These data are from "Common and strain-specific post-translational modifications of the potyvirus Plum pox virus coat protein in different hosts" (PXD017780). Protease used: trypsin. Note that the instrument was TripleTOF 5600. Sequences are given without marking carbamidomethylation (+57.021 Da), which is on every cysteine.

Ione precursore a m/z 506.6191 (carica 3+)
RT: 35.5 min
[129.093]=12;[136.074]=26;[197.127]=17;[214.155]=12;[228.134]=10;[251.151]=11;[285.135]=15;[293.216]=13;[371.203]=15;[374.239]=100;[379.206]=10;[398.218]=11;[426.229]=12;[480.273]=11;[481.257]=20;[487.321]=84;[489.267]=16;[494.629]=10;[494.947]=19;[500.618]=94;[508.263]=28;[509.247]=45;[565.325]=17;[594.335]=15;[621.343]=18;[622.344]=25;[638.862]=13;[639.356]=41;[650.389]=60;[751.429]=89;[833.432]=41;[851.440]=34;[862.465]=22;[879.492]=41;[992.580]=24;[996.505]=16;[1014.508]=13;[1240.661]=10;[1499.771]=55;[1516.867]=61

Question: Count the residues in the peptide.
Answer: It has 13 residues.

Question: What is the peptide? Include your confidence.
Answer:
1. QLFHLQTYLGGIK (prob. 0.99)

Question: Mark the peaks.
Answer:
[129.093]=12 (unassigned);[136.074]=26 (imm. Y);[197.127]=17 (unassigned);[214.155]=12 (a2+);[228.134]=10 (LGG internal);[251.151]=11 (HL internal);[285.135]=15 (FH internal);[293.216]=13 (unassigned);[371.203]=15 (b3-H2O+);[374.239]=100 (y4+);[379.206]=10 (HLQ internal);[398.218]=11 (LFH internal);[426.229]=12 (b7-NH3++);[480.273]=11 (unassigned);[481.257]=20 (unassigned);[487.321]=84 (y5+);[489.267]=16 (unassigned);[494.629]=10 (unassigned);[494.947]=19 (unassigned);[500.618]=94 (p-H2O+++);[508.263]=28 (b4-H2O+);[509.247]=45 (b4-NH3+);[565.325]=17 (y10++);[594.335]=15 (unassigned);[621.343]=18 (b5-H2O+);[622.344]=25 (b5-NH3+);[638.862]=13 (y11++);[639.356]=41 (b5+);[650.389]=60 (y6+);[751.429]=89 (y7+);[833.432]=41 (unassigned);[851.440]=34 (b7-NH3+);[862.465]=22 (y8-NH3+);[879.492]=41 (y8+);[992.580]=24 (y9+);[996.505]=16 (unassigned);[1014.508]=13 (b8-NH3+);[1240.661]=10 (b11-H2O+);[1499.771]=55 (unassigned);[1516.867]=61 (unassigned)